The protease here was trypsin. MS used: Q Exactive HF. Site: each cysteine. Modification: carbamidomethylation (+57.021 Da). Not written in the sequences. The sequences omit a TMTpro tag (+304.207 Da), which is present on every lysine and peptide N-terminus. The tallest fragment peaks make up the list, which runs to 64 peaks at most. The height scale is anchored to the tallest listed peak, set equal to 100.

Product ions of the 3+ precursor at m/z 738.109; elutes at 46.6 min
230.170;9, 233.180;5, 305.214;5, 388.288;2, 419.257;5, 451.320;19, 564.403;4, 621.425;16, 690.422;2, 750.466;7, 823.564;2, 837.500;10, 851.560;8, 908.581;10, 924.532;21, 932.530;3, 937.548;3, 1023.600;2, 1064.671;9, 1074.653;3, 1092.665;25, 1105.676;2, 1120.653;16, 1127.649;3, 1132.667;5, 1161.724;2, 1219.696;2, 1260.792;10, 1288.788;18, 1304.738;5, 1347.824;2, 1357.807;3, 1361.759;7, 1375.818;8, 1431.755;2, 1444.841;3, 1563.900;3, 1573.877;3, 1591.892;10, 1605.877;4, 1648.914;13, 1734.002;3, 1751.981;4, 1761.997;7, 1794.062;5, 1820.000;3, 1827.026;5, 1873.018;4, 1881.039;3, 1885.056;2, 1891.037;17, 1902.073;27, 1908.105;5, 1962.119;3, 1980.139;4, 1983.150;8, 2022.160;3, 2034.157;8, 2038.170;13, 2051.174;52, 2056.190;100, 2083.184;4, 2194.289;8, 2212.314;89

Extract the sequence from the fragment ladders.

Neutral precursor mass: 2211.305 Da, from m/z 738.109 at charge 3+.

The y series goes from the C-terminus, and its starting value is water plus a proton (19.018):
y1 451.320: +432.302 = K(+304.21)
y2 564.403: +113.083 = L/I
y3 621.425: +57.022 = G
y4 750.466: +129.041 = E
y5 837.500: +87.034 = S
y6 924.532: +87.032 = S
y7 1023.600: +99.068 = V
y8 1120.653: +97.053 = P
y10 1304.738: +184.085 = a mass that would fit P + S
y11 1361.759: +57.021 = G
y12 1794.062: +432.303 = K(+304.21)
From the last y ion to the intact peptide (MH+): 418.25 = N with the terminal +304.21

In the b series, reading runs from the N-terminus and begins at a proton (1.007):
b1 419.257: +418.250 = N with the terminal +304.21
b2 851.560: +432.303 = K(+304.21)
b3 908.581: +57.021 = G
b5 1092.665: +184.084 = a mass that would fit P + S
b7 1288.788: +196.123 = a mass that would fit P + V
b8 1375.818: +87.030 = S
b10 1591.892: +216.074 = a mass that would fit D + T, or E + S
b11 1648.914: +57.022 = G
b12 1761.997: +113.083 = L/I
Difference between MH+ less water and the last b ion: 432.30 = K(+304.21)

Sequence with mass gaps: NKG[gap 184.084]PVSSEGLK. L is written for L/I.

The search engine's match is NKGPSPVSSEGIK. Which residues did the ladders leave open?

184.084 = PS (calculated 184.085)
Calculated mass 2211.304 Da; observed 2211.305 Da.

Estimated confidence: 99%
Explained peaks: 451.320 (y(1)), 564.403 (y(2)), 621.425 (y(3)), 750.466 (y(4)), 837.500 (y(5)), 924.532 (y(6)), 1023.600 (y(7)), 1120.653 (y(8)), 1304.738 (y(10)), 1361.759 (y(11)), 1794.062 (y(12)), 419.257 (b(1)), 851.560 (b(2)), 908.581 (b(3)), 1092.665 (b(5)), 1288.788 (b(7)), 1375.818 (b(8)), 1591.892 (b(10)), 1648.914 (b(11)), 1761.997 (b(12)), 1074.653 (b(5)-H2O), 1357.807 (b(8)-H2O), 1444.841 (b(9)-H2O), 1573.877 (b(10)-H2O), 823.564 (a(2)), 1064.671 (a(5)), 1260.792 (a(7)), 1347.824 (a(8)), 1563.900 (a(10)), 1734.002 (a(12)), 2212.314 (prec), 305.214 (tag ion)